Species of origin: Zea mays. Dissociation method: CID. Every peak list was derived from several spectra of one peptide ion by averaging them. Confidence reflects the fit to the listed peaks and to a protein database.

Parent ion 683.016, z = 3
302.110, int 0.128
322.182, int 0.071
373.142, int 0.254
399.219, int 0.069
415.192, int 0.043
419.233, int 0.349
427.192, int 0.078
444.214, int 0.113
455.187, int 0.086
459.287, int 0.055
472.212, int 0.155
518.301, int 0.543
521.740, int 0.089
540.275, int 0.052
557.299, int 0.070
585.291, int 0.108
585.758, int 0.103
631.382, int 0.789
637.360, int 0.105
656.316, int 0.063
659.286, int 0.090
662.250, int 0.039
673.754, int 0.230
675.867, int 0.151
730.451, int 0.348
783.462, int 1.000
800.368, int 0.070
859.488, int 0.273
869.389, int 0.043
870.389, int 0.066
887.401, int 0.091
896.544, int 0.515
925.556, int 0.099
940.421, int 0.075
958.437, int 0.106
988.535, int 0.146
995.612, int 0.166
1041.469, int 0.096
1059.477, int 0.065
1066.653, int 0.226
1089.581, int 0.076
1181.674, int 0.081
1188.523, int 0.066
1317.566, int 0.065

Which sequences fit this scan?
LLGGAEDSGSATEEVIVFPR
Conf.: 99%

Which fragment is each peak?
419.233 is y3, 518.301 is y4, 631.382 is y5, 730.451 is y6, 859.488 is y7, 988.535 is y8, 1089.581 is y9, 656.316 is b7, 800.368 is b9, 887.401 is b10, 958.437 is b11, 1059.477 is b12, 1188.523 is b13, 1317.566 is b14, 869.389 is b10-H2O, 940.421 is b11-H2O, 1041.469 is b12-H2O, 459.287 is internal-VIVF

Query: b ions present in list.
b7, b9, b10, b11, b12, b13 and b14.

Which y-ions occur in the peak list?
y3, y4, y5, y6, y7, y8 and y9.